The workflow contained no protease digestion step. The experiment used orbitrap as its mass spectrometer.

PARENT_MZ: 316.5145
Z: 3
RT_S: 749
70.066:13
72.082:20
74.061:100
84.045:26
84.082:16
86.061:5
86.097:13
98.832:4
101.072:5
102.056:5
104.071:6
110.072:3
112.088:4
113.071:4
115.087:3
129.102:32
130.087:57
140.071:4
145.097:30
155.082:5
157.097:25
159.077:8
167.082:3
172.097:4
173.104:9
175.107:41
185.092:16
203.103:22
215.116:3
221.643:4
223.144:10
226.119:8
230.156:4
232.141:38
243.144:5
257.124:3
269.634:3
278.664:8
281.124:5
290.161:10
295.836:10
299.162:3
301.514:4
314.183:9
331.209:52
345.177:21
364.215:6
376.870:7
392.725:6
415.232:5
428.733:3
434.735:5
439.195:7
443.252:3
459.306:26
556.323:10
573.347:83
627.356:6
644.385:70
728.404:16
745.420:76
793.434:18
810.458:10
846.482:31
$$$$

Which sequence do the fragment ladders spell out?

The precursor, m/z 316.5145 with charge state 3+, has neutral mass 946.522 Da.

Starting from water plus a proton (19.018), the y series reads from the C-terminus:
y2 232.141: +213.123 = possibly G + R, or N + V
y3 331.209: +99.068 = V
y4 459.306: +128.097 = K
y5 573.347: +114.041 = N
y6 644.385: +71.038 = A
y8 846.482: +202.097 = possibly A + M, or C + V, or T + T
How far from the last y ion to MH+? 101.05 = T

Combined: T[202.097 Da]ANKV[213.123 Da]. These steps give only the mass of each gap.

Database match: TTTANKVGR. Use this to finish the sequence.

- TT: calculated 202.095, observed 202.097
- GR: calculated 213.123, observed 213.123
Peptide mass: 946.520 Da (calculated).

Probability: 99%
Fragment ions: y2+ 232.141; y3+ 331.209; y4+ 459.306; y4++ 230.156; y5+ 573.347; y6+ 644.385; y8+ 846.482; b2+ 203.103; y2-NH3+ 215.116; y3-NH3+ 314.183; y4-NH3++ 221.643; y5-NH3+ 556.323; y5-NH3++ 278.664; y6-NH3+ 627.356; y7-NH3+ 728.404; y7-H2O++ 364.215; y8-NH3++ 415.232; b2-H2O+ 185.092; a1+ 74.061; a2+ 175.107; int VG-CO 129.102; int VG 157.097; int NK 243.144; immonium V 72.082; immonium K-NH3 84.082; immonium R-NH3 112.088